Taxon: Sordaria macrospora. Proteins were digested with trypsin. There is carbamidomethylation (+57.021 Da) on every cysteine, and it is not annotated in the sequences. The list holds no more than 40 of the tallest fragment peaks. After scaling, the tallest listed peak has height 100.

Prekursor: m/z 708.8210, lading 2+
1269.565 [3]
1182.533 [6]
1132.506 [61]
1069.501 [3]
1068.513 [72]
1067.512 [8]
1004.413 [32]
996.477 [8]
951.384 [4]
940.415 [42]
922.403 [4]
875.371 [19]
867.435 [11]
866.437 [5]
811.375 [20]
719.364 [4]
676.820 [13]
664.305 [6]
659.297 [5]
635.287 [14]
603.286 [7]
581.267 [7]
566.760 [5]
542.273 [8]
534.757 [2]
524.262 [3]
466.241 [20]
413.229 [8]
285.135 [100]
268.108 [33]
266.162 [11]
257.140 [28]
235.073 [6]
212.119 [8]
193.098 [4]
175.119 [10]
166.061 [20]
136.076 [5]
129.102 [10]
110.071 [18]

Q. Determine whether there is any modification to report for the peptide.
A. Reportable modification: yes; oxidation on M6.

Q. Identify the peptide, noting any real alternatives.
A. FHKEFM[Oxidation]DQYR
Confidence in the match: high, 99%

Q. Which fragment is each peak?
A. 110.071: immonium H, 136.076: immonium Y, 175.119: y1, 257.140: a2, 266.162: internal HK, 285.135: b2, 413.229: b3, 466.241: y3, 524.262: b4-18, 534.757: y8-64^2+, 542.273: b4, 566.760: y8^2+, 581.267: y4, 603.286: y9-64^2+, 635.287: y9^2+, 664.305: y5-64, 676.820: prec-64^2+, 811.375: y6-64, 875.371: y6, 940.415: y7-64, 1004.413: y7, 1068.513: y8-64, 1132.506: y8, 1269.565: y9

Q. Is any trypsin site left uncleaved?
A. The peptide has 1, after K3.

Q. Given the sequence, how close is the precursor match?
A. Since the calculated m/z is 708.8219, the error works out to -1.3 ppm.